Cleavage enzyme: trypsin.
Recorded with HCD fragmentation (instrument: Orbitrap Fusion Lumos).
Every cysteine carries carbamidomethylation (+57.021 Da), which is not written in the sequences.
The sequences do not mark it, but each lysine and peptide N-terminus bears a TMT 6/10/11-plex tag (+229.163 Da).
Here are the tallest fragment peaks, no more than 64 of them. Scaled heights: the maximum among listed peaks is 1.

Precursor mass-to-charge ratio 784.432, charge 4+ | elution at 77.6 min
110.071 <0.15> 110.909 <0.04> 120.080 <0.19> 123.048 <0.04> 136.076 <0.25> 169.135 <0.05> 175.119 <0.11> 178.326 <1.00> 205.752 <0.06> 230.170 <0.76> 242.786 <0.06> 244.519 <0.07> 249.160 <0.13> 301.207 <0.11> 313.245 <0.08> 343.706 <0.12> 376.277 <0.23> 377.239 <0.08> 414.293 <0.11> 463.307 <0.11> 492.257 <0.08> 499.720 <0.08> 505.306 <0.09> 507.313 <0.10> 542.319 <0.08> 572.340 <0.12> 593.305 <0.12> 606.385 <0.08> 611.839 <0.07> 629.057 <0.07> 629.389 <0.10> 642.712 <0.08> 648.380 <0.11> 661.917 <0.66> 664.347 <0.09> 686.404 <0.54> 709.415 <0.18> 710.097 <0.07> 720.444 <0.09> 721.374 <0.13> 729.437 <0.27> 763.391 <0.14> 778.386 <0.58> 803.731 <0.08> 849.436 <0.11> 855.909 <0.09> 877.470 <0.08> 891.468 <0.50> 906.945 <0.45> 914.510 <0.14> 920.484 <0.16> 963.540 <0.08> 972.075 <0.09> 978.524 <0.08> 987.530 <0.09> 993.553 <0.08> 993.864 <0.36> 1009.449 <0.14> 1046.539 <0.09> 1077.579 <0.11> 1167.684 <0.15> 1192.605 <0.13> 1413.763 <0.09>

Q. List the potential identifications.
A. FQEEMDTVMKDPYKVVMK (confidence 99%)

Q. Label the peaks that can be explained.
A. 120.080 -> imm. F; 136.076 -> imm. Y; 230.170 -> intact tag; 376.277 -> y1; 377.239 -> b1; 505.306 -> b2; 507.313 -> y2; 606.385 -> y3; 642.712 -> y10+++; 661.917 -> y7++; 709.415 -> y12+++; 763.391 -> b4; 849.436 -> b10++; 877.470 -> y16+++; 906.945 -> b11++; 920.484 -> b17+++; 1009.449 -> b6

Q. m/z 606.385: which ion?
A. The peak at m/z 606.385 is the ion y3, which here means the last 3 residues (VMK), charge 1+.

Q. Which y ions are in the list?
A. y1, y2, y3, y7, y10, y12 and y16.